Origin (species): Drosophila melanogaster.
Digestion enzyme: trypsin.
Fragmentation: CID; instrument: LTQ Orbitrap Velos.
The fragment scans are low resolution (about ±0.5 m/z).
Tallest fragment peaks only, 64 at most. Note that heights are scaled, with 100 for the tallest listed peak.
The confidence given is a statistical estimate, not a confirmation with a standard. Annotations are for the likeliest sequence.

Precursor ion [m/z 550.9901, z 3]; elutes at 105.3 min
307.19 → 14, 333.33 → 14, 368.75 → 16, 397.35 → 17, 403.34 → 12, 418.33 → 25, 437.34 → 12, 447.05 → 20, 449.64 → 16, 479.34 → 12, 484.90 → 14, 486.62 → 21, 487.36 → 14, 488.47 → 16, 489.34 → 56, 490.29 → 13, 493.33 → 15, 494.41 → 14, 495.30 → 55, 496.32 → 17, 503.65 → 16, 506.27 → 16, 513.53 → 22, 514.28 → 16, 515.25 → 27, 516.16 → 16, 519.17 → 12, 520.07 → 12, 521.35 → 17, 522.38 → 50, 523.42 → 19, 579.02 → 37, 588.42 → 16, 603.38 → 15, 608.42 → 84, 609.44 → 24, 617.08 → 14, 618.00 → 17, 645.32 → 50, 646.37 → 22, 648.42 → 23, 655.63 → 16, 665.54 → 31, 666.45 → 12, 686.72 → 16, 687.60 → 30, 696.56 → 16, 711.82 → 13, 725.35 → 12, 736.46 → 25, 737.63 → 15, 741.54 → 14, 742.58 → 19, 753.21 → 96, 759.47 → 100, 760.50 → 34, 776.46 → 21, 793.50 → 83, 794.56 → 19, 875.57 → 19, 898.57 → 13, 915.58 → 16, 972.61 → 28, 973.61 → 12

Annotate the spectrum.
418.33 y4, 489.34 y5, 588.42 y6, 645.32 y7, 759.47 y8, 915.58 y10, 522.38 y12++, 579.02 y13++, 495.30 b5, 608.42 b6, 665.54 b7, 736.46 b8, 793.50 b9, 397.35 b9++, 447.05 b10++, 696.56 b16++, 753.21 b17++, 307.19 b3-H2O, 648.42 b7-NH3, 687.60 b16-H2O++, 490.29 y5 13C, 496.32 b5 13C, 609.44 b6 13C, 646.37 y7 13C, 666.45 b7 13C, 737.63 b8 13C, 760.50 y8 13C, 794.56 b9 13C

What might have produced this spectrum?
PNIAVIGAGVNGVASAIK [confident]